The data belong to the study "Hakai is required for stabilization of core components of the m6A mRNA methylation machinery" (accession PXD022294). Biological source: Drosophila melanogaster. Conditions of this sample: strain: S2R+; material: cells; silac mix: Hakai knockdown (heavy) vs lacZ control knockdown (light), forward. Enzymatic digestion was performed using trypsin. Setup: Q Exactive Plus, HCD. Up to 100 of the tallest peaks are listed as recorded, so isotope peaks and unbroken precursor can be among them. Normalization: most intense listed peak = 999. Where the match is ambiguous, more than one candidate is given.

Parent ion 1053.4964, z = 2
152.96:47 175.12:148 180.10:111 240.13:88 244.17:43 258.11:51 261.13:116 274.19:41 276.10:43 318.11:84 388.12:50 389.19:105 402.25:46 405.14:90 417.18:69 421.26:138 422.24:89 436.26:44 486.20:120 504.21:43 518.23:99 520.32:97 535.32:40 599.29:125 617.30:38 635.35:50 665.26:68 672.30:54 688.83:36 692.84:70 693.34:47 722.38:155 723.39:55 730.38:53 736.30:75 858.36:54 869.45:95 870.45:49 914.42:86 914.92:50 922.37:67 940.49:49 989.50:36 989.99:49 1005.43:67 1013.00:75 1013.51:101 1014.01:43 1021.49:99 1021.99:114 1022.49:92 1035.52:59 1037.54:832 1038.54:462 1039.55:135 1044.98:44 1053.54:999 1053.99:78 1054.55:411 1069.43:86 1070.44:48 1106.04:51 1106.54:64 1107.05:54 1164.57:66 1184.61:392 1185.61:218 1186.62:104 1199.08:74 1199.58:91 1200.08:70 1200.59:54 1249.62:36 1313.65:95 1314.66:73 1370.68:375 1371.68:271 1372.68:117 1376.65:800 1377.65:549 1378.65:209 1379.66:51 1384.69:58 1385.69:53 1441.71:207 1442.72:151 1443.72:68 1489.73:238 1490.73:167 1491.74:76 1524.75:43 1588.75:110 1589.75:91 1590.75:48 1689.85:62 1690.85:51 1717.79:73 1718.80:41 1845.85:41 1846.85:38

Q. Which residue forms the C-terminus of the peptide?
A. The residue is arginine (R).

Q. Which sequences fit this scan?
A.
1) LM(ox)QEM(ox)AGEFPAFSDVFVR	high

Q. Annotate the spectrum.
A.
175.12,y1
274.19,y2
421.26,y3
520.32,y4
635.35,y5
722.38,y6
869.45,y7
940.49,y8
1037.54,y9
1184.61,y10
1313.65,y11
1370.68,y12
1441.71,y13
1588.75,y14
1717.79,y15
1845.85,y16
261.13,b2
389.19,b3
518.23,b4
665.26,b5
736.30,b6
922.37,b8
1069.43,b9
1524.75,y14-CH4SO
914.42,y16-H2O++
672.30,b6-CH4SO
858.36,b8-CH4SO
1005.43,b9-CH4SO
1021.49,parent-CH4SO++
1044.98,parent-NH3++
258.11,int(QE)
276.10,int(M(ox)Q)
405.14,int(M(ox)QE)
617.30,int(PAFSDV)
723.39,y6 13C
870.45,y7 13C
914.92,y16-H2O++ 13C
1021.99,parent-CH4SO++ 13C
1022.49,parent-CH4SO++ 13C2
1038.54,y9 13C
1039.55,y9 13C2
1070.44,b9 13C
1185.61,y10 13C
1186.62,y10 13C2
1314.66,y11 13C
1371.68,y12 13C
1372.68,y12 13C2
1442.72,y13 13C
1443.72,y13 13C2
1589.75,y14 13C
1590.75,y14 13C2
1718.80,y15 13C
1846.85,y16 13C

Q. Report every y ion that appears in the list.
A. y1, y2, y3, y4, y5, y6, y7, y8, y9, y10, y11, y12, y13, y14, y15 and y16.